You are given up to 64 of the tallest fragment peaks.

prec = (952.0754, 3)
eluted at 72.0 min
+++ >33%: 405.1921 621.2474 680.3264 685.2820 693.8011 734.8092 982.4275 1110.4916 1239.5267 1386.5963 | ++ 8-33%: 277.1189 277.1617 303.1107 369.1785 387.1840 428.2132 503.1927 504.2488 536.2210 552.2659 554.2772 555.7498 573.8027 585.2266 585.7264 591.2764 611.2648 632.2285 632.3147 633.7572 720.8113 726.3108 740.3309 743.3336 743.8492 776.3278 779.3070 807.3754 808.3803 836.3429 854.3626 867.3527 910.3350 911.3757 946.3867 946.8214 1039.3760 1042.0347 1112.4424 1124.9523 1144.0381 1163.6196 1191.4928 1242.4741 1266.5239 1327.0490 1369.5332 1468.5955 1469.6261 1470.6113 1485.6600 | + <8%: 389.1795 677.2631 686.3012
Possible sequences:
1) TTPQYM[+15.9949]ENMEQVFEQC[+71.0371]QQFEEK, 0.80
2) TTPQYMENM[+15.9949]EQVFEQC[+71.0371]QQFEEK, 0.15
The fragments leave the site open.
Species: Homo sapiens; Precursor neutral mass: 2853.204 Da
Interpreted peaks, assuming the first: 277.1189 (FE internal) | 303.1107 (QC[+71.0371] internal) | 387.1840 (y3-H2O+) | 389.1795 (PQY internal) | 405.1921 (y3+) | 428.2132 (b4+) | 503.1927 (NMEQ internal) | 552.2659 (y4+) | 555.7498 (y8++) | 591.2764 (b5+) | 611.2648 (y9-H2O++) | 680.3264 (y5+) | 685.2820 (y10-NH3++) | 693.8011 (y10++) | 743.3336 (y11++) | 807.3754 (y12++) | 808.3803 (y6+) | 867.3527 (b7+) | 946.3867 (prec-NH3+++) | 982.4275 (y7+) | 1110.4916 (y8+) | 1112.4424 (b9+) | 1239.5267 (y9+) | 1369.5332 (b11+) | 1386.5963 (y10+) | 1468.5955 (b12+) | 1485.6600 (y11+)

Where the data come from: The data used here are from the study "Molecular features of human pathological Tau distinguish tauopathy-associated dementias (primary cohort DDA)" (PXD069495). organism=Homo sapiens. Sample conditions: material: cerebral cortex; clinical group: chronic traumatic encephalopathy; extract: sarkosyl-insoluble fraction. Protein digestion was performed with trypsin. The experiment used timsTOF Pro as its mass spectrometer.